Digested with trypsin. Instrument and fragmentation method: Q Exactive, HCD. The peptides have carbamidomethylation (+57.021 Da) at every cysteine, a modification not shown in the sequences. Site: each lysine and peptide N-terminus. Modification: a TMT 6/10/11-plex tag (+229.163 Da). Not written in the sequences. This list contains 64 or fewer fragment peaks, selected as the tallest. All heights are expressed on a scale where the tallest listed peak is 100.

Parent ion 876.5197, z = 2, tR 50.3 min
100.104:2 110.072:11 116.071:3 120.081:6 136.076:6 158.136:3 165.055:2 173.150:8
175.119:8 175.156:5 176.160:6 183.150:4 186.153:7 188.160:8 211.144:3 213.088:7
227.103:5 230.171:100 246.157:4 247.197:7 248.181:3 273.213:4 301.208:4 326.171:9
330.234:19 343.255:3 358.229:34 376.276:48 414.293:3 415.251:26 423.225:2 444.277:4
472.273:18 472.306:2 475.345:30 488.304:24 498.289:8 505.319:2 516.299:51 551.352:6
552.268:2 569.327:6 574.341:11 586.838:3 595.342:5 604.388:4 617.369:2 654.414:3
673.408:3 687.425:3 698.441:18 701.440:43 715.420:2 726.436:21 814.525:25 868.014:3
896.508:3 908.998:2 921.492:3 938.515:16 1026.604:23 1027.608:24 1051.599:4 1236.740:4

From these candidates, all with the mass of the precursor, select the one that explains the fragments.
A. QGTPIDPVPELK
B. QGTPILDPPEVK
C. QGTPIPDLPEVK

Answer C: QGTPIPDLPEVK. Matched ions (b and y): 9 for A, 11 for B and 13 for C.

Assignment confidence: 99%
Assigned peaks: 376.276 = y1 +K | 475.345 = y2 +V | 604.388 = y3 +E | 701.440 = y4 +P | 814.525 = y5 +L | 1026.604 = y7 +PD | 1236.740 = y9 +PI | 358.229 = b1 +Q | 415.251 = b2 +G | 516.299 = b3 +T | 726.436 = b5 +PI | 938.515 = b7 +PD | 1051.599 = b8 +L | 498.289 = b3-18 | 595.342 = b4-18 | 921.492 = b7-17 | 330.234 = a1 | 488.304 = a3 | 698.441 = a5 | 868.014 = prec-17^2 | 183.150 = int. PI-28 | 211.144 = int. PI | 213.088 = int. PD | 227.103 = int. PE | 326.171 = int. IPD | 423.225 = int. PIPD | 552.268 = int. PDLPE | 230.171 = whole tag | 1027.608 = y7+i